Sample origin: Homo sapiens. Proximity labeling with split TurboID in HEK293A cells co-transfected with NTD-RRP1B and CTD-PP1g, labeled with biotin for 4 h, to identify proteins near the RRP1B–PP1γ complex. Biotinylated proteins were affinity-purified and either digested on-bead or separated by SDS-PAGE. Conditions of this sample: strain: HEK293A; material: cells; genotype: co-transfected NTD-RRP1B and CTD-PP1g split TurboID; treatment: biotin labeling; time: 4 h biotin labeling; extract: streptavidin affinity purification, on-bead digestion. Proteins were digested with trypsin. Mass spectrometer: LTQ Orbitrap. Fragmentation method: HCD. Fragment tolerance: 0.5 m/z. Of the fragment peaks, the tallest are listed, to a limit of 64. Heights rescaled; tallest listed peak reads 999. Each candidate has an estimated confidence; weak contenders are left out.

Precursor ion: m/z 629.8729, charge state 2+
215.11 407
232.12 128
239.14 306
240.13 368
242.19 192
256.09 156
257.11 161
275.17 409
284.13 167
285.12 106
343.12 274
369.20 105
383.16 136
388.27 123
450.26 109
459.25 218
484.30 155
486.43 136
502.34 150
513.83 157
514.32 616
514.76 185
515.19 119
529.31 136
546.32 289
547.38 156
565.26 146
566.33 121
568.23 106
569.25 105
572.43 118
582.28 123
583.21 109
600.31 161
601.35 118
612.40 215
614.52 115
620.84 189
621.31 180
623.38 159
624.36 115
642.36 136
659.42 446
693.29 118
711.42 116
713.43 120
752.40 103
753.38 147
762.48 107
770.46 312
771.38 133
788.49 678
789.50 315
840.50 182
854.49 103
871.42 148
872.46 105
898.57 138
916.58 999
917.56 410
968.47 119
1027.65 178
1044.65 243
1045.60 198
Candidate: DVQKELSALKK 0.99
Modifications: none
Calculated monoisotopic mass: 1257.7293 Da
Precursor error: +1.6 ppm
Cleavages seen: 8 of 10
Source protein: Proliferation marker protein Ki-67 (MKI67, P46013)
Taxon: Homo sapiens
Stretches of unproven order: D1-V2
Ion assignments:
mz,ion
916.58,y8
788.49,y7
659.42,y6
917.56,y8 isotope
275.17,y2
215.11,b2
789.50,y7 isotope
546.32,y5
343.12,b3
1044.65,y9
459.25,y4
1045.60,y9 isotope
620.84,parent-H2O++
1027.65,y9-NH3
600.31,b5
871.42,b8
898.57,y8-H2O
642.36,y6-NH3
529.31,y5-NH3
388.27,y3
582.28,b5-H2O
713.43,b6
872.46,b8 isotope